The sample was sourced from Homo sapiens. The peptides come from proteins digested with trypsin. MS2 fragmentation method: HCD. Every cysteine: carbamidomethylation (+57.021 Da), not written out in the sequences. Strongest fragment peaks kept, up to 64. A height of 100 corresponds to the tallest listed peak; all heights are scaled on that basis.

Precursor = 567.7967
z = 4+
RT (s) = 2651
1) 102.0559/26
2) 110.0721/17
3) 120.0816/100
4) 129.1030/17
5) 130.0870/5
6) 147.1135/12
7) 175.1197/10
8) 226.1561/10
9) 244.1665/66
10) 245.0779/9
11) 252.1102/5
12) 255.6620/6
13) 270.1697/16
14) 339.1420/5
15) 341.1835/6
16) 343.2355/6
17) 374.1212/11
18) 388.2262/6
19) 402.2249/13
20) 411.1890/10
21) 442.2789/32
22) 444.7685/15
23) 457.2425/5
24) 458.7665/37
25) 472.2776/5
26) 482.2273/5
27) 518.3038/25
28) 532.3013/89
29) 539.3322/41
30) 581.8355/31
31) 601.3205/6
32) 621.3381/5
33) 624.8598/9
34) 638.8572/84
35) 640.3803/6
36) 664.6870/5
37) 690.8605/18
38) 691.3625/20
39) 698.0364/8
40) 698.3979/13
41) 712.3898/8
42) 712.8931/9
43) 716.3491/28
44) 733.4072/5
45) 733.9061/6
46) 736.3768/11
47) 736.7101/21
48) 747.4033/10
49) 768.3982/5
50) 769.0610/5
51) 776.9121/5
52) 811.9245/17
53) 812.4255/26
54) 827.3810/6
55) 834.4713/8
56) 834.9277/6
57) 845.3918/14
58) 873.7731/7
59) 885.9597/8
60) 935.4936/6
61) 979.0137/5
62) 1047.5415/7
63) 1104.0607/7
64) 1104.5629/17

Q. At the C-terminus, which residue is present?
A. Lysine, i.e. K.

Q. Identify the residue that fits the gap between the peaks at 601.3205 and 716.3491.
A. The peaks are 115.0286 apart, matching aspartate (D) with residue mass 115.0269.

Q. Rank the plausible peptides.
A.
- ARRPHNAIFVNFEDEEVPK, 99%

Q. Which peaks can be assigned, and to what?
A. immonium E = 102.0559 | immonium H = 110.0721 | immonium F = 120.0816 | y1-18 = 129.1030 | y1-17 = 130.0870 | y1 = 147.1135 | y2-18 = 226.1561 | y2 = 244.1665 | internal ED = 245.0779 | internal HN = 252.1102 | y3 = 343.2355 | internal EDE = 374.1212 | b10^3 = 388.2262 | b7^2 = 402.2249 | b8^2 = 458.7665 | y4 = 472.2776 | b9^2 = 532.3013 | b10^2 = 581.8355 | y5 = 601.3205 | b11^2 = 638.8572 | b12^2 = 712.3898 | b12^2 iso1 = 712.8931 | y6 = 716.3491 | b13-17^2 = 768.3982 | b13^2 = 776.9121 | y7-18 = 827.3810 | y7 = 845.3918

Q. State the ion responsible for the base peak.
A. For m/z 120.0816, the assignment is immonium F: the immonium ion of phenylalanine.